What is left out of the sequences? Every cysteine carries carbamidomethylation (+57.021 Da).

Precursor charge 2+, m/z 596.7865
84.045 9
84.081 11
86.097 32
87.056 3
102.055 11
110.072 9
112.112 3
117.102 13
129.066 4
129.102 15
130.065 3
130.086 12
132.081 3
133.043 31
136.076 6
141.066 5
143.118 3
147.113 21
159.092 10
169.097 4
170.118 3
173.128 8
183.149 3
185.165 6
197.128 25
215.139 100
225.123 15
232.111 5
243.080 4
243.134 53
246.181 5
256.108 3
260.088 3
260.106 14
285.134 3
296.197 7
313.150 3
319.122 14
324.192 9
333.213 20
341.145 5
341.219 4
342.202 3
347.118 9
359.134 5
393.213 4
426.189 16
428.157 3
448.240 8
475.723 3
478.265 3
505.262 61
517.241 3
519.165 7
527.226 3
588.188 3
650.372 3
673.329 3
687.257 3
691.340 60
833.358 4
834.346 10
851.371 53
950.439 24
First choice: ELVCWGDSVK
Certainty: secure
Theoretical neutral mass: 1191.5594 Da
Error: -0.8 ppm
Backbone bonds with an ion: 8 of 9
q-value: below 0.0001
Source protein: Glycogen debranching enzyme (agla, A0A8C4DB78)
Position in protein: 491-500
Neutral mass: 1191.558 Da
Ion assignments: y1 (147.113), y2 (246.181), y3 (333.213), y4 (448.240), y5 (505.262), y6 (691.340), y7 (851.371), y7^2+ (426.189), y8 (950.439), y8^2+ (475.723), b2 (243.134), b3 (342.202), y1-H2O (129.102), y1-NH3 (130.086), y6-H2O (673.329), y7-H2O (833.358), y7-NH3 (834.346), b2-H2O (225.123), b3-H2O (324.192), a1 (102.055), a2 (215.139), internal-VC-CO (232.111), internal-GDS (260.088), internal-VC (260.106), internal-CW-CO (319.122), internal-CW (347.118), internal-WGD (359.134), internal-CWGD (519.165), E-H2O immonium (84.045), K-NH3 immonium (84.081), L/I immonium (86.097), C(cam) immonium (133.043), W immonium (159.092)

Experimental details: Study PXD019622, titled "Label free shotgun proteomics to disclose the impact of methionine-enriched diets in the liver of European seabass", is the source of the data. The sample material stems from Dicentrarchus labrax. Conditions of this sample: material: liver; time: 85 days of feeding. Protein digestion was performed with trypsin. Instrument for these spectra: Q Exactive.